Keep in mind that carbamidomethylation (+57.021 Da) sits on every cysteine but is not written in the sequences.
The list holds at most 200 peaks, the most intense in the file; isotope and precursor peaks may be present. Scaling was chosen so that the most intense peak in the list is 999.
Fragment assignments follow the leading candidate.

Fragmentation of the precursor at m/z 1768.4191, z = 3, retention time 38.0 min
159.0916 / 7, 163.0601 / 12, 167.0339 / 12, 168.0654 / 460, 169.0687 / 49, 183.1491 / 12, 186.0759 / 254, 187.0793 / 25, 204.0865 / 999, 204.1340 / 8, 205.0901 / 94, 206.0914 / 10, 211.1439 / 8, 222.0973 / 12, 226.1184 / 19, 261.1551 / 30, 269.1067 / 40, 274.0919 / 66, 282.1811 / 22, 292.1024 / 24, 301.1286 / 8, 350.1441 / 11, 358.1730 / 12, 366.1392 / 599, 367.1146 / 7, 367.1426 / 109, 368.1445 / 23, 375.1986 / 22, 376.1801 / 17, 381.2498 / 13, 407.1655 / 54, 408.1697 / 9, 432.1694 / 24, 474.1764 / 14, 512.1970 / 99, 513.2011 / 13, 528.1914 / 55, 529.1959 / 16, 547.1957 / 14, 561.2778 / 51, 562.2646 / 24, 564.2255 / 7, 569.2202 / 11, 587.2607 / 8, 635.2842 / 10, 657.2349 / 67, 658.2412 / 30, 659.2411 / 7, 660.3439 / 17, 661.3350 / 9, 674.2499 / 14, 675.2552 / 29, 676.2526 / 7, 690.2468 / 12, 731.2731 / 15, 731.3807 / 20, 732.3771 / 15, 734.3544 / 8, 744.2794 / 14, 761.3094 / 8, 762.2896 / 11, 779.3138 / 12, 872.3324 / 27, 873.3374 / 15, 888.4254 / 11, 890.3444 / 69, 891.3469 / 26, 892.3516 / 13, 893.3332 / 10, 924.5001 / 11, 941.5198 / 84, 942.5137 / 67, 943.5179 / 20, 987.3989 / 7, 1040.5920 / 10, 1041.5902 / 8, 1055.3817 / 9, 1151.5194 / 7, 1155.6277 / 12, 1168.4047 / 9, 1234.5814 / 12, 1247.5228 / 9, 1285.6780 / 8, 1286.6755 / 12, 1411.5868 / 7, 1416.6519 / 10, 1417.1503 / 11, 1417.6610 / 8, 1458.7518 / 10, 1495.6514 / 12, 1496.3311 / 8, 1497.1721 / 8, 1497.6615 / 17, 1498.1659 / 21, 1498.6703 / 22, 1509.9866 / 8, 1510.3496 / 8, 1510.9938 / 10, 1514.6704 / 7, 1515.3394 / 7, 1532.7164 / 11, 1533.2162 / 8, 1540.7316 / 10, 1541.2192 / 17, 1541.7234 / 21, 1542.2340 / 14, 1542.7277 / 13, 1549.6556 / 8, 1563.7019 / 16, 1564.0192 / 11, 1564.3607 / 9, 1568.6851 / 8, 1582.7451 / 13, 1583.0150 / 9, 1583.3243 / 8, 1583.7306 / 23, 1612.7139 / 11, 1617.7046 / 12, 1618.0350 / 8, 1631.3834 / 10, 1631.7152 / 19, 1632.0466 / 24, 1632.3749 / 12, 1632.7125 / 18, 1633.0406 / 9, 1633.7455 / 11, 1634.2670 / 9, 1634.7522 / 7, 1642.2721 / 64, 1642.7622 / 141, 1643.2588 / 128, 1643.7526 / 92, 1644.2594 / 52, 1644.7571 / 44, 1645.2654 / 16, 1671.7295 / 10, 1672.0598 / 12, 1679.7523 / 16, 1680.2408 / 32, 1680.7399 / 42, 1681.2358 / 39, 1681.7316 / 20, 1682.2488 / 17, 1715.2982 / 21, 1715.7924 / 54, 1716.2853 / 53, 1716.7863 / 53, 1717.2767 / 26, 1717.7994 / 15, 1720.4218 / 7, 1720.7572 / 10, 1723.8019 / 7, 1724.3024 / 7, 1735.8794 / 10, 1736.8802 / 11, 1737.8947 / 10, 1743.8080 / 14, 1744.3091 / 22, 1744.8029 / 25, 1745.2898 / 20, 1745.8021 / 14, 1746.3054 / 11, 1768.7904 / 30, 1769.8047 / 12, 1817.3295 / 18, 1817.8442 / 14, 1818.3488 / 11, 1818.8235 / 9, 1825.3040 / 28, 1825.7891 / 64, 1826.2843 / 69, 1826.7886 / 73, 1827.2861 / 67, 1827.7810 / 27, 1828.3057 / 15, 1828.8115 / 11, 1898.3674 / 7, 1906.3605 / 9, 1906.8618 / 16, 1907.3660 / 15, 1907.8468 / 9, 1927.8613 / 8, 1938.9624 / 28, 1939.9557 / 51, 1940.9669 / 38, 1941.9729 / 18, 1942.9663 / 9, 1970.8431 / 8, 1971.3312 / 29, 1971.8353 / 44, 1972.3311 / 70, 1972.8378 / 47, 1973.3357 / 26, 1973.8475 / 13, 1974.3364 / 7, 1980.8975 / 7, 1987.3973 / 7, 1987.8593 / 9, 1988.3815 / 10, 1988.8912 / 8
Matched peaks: y3 +GGK (261.1551) | y4 +N (375.1986) | y5 +W (561.2778) | y6 +V (660.3439) | y7 +A (731.3807) | y9 +PI (941.5198) | y10 +V (1040.5920) | b2 +MH (269.1067) | b3 +Y (432.1694) | b4 +D (547.1957) | b5 +Q (675.2552) | b6 +S (762.2896) | b7 +Q (890.3444) | y4-NH3 (358.1730) | y9-NH3 (924.5001) | b6-H2O (744.2794) | b7-H2O (872.3324) | HexNAc-2H2O (168.0654) | HexNAc-H2O (186.0759) | HexNAc (204.0865) | NeuAc-H2O (274.0919) | NeuAc (292.1024) | HexHexNAc (366.1392) | HexHexNAcFuc (512.1970) | Hex2HexNAc (528.1914) | HexHexNAcNeuAc (657.2349) | Y1²⁺ (1642.2721) | Y1+Fuc²⁺ (1715.2982) | Y2²⁺ (1743.8080) | int PI-CO (183.1491) | int PI (211.1439) | int QP (226.1184) | int PIA (282.1811) | int HY (301.1286) | int VPIA (381.2498) | int PPYYN (635.2842) | int PPYYNV (734.3544) | HexNAc-2H2O isotope (169.0687) | HexNAc-H2O isotope (187.0793) | HexNAc isotope (205.0901) | HexNAc 2nd isotope (206.0914) | HexHexNAc isotope (367.1426) | HexHexNAc 2nd isotope (368.1445) | HexHexNAcFuc isotope (513.2011) | Hex2HexNAc isotope (529.1959) | HexHexNAcNeuAc isotope (658.2412) | HexHexNAcNeuAc 2nd isotope (659.2411) | b5 isotope (676.2526) | b7-H2O isotope (873.3374) | b7 isotope (891.3469) | b7 2nd isotope (892.3516) | y10 isotope (1041.5902) | Y1²⁺ isotope (1642.7622) | Y1²⁺ 2nd isotope (1643.2588) | Y1²⁺ 3rd isotope (1643.7526) | Y1+Fuc²⁺ isotope (1715.7924) | Y1+Fuc²⁺ 2nd isotope (1716.2853) | Y1+Fuc²⁺ 3rd isotope (1716.7863) | Y2²⁺ isotope (1744.3091) | Y2²⁺ 2nd isotope (1744.8029) | Y2²⁺ 3rd isotope (1745.2898)
Putative peptide: MHYDQSQPPYYN(HexNAc4Hex6Fuc1NeuAc1)VTAMNVPIAVWNGGK as its M+1 isotope
Estimated confidence: probable, 90%
Chemical formula: C224H341N41O102S2
Theoretical neutral mass: 5301.2198 Da
Intensity explained: 65%
Bond coverage: 13 of 26
Order not fixed by the main ion series: M1-H2, P8-N17, P19-I20, G25-K27

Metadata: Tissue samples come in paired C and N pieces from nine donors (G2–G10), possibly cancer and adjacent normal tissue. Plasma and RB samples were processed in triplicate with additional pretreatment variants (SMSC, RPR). Enzyme: trypsin. Fragment ions were generated by HCD.